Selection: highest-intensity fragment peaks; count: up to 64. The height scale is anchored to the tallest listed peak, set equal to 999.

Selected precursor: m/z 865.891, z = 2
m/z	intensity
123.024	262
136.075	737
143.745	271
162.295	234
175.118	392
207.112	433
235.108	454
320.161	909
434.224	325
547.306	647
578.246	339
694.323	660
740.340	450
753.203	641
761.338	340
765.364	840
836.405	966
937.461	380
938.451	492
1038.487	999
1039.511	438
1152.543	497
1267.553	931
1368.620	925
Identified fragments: 175.118 y1+ +R, 694.323 y5+, 765.364 y6+ +A, 836.405 y7+ +A, 937.461 y8+ +T, 1038.487 y9+ +T, 1152.543 y10+ +N, 1267.553 y11+ +N[+0.9840], 1368.620 y12+ +T, 235.108 b2+ +YA, 740.340 y13-NH3++, 207.112 a2+, 136.075 immonium Y
Likeliest peptide: YAQTN[+0.9840]NTTAANNQYR - 35%
Neutral mass: 1729.767 Da

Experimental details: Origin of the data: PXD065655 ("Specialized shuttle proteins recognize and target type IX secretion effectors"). Sample organism: Flavobacterium johnsoniae. Sample details: strain: CJ1827 (streptomycin-resistant derivative of ATCC 17061); material: cell lysate; medium: Casitone Yeast Extract (CYE); extract: anti-GFP co-immunoprecipitation after DSSO cross-linking. Digested with trypsin. Instrument = Q Exactive Plus. These are deconvoluted peaks, so an ion of higher charge, the precursor included, can appear at its 1+ m/z.